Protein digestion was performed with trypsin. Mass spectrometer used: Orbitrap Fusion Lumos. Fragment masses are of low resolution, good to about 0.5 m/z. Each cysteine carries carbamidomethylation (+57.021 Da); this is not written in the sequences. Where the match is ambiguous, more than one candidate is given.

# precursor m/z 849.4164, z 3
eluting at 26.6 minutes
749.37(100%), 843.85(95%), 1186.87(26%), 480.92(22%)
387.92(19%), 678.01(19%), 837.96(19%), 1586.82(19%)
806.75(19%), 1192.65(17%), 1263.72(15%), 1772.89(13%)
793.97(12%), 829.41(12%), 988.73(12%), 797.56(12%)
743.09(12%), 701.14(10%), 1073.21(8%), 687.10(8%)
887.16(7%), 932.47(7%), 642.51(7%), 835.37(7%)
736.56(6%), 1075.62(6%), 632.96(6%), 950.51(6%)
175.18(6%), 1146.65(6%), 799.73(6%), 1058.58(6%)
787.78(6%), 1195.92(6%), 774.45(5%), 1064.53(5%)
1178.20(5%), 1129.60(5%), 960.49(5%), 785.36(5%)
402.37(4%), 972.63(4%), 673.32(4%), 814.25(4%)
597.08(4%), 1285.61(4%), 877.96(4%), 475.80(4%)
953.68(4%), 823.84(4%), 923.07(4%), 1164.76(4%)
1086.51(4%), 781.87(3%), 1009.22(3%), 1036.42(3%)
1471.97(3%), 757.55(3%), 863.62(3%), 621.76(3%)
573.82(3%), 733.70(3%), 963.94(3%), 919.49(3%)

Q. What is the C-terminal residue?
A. Arginine, written R.

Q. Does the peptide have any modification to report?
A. No, nothing to report.

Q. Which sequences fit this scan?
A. EGDLRLHELEAHADADTAAEARR (confidence 99%)

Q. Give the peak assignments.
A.
  749.37 y20^3+
  843.85 prec-H2O^3+
  1186.87 b22^2+
  480.92 y9^2+
  387.92 y7^2+
  678.01 y13^2+
  1586.82 b14
  806.75 y22^3+
  1192.65 b10
  1263.72 b11
  1772.89 b16
  793.97 b14^2+
  829.41 b15^2+
  988.73 y18^2+
  701.14 b12^2+
  1073.21 b20^2+
  887.16 b16^2+
  642.51 y12^2+
  736.56 b13^2+
  1075.62 y10
  950.51 b8
  175.18 y1
  1146.65 y11
  1058.58 y10-NH3
  774.45 y7
  1129.60 y11-NH3
  960.49 y9
  402.37 y3
  673.32 y6
  597.08 b10^2+
  877.96 b16-H2O^2+
  475.80 b8^2+
  923.07 y17-H2O^2+
  1471.97 b13
  757.55 y7-NH3
  863.62 y16^2+
  573.82 y11^2+

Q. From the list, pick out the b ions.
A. b8, b10, b11, b12, b13, b14, b15, b16, b20 and b22.

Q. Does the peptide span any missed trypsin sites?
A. 2 in total, after R5 and R22.

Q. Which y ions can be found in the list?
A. y1, y3, y6, y7, y9, y10, y11, y12, y13, y16, y18, y20 and y22.